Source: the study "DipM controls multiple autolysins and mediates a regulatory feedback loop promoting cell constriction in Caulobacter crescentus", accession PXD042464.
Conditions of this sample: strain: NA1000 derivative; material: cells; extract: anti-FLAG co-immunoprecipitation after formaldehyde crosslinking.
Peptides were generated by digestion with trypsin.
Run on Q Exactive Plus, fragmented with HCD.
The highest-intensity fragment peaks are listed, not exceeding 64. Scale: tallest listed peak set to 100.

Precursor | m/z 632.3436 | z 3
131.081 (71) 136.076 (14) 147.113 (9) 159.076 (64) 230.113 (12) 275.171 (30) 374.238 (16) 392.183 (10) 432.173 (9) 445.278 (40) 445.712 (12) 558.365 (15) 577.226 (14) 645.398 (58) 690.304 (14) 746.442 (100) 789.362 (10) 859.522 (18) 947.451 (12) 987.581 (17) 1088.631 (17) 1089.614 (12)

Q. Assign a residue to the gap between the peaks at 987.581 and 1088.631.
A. Difference 101.050, in line with threonine (T) (residue mass 101.048).

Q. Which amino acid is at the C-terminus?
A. Lysine, K.

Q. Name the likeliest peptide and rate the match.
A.
* SASADYLVTGAITSLAVGAK: 99%

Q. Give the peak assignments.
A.
147.113: y1
275.171: y3
374.238: y4
445.278: y5
558.365: y6
645.398: y7
746.442: y8
859.522: y9
987.581: y11
1088.631: y12
159.076: b2
432.173: b5
577.226: b6-H2O
690.304: b7-H2O
947.451: b10-H2O
131.081: a2
230.113: internal ASA
392.183: internal DYL
136.076: imm Y

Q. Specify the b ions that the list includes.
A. b2 and b5.

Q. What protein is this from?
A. CsgG-related curli protein (CCNA_01766, A0A0H3C7C9), residues 131 to 150.